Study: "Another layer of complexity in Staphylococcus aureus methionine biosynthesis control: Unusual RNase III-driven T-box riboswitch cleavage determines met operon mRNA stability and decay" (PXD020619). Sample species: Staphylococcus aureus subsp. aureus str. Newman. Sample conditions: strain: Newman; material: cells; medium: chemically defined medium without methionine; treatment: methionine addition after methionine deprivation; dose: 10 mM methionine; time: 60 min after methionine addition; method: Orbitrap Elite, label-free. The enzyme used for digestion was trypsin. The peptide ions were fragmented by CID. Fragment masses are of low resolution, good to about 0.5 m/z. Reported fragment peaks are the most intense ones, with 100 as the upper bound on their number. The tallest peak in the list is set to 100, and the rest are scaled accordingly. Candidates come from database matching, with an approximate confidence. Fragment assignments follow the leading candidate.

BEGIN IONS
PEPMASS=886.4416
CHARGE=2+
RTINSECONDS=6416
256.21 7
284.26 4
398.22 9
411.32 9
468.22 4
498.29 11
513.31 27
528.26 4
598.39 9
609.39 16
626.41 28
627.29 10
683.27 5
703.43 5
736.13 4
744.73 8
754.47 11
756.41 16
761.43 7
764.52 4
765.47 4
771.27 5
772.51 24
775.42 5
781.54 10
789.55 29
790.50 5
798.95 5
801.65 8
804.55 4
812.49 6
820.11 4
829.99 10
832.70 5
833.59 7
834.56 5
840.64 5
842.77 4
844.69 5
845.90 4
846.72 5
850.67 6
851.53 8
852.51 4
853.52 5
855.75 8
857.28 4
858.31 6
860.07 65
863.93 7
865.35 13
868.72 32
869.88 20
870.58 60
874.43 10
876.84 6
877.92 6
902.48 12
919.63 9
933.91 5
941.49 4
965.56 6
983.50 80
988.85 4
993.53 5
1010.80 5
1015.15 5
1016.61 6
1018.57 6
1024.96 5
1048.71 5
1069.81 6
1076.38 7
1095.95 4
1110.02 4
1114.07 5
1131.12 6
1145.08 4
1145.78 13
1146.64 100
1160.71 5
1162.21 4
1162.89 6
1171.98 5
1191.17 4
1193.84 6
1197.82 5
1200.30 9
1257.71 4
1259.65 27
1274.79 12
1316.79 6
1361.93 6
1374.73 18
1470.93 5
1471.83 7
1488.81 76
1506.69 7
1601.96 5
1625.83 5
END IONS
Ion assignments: 411.32 is y3+, 498.29 is y4+, 756.41 is y6+, 870.58 is y7+, 983.50 is y8+, 1146.64 is y9+, 1259.65 is y10+, 1374.73 is y11+, 1488.81 is y12+, 1601.96 is y13+, 284.26 is b2+, 398.22 is b3+, 513.31 is b4+, 626.41 is b5+, 789.55 is b6+, 902.48 is b7+, 1016.61 is b8+, 1145.78 is b9+, 1274.79 is b10+, 1625.83 is b13+, 853.52 is y7-NH3+, 965.56 is y8-H2O+, 772.51 is b6-NH3+, 1257.71 is b10-NH3+, 1506.69 is b12-H2O+, 256.21 is a2+, 598.39 is a5+, 761.43 is a6+, 609.39 is b5-NH3+ or y5-H2O+, 790.50 is b6+ M+1
Ranked matches:
#1 [+57.0215]-LLNDLYLNEESYTK | 75%
#2 another sequence or form | 25%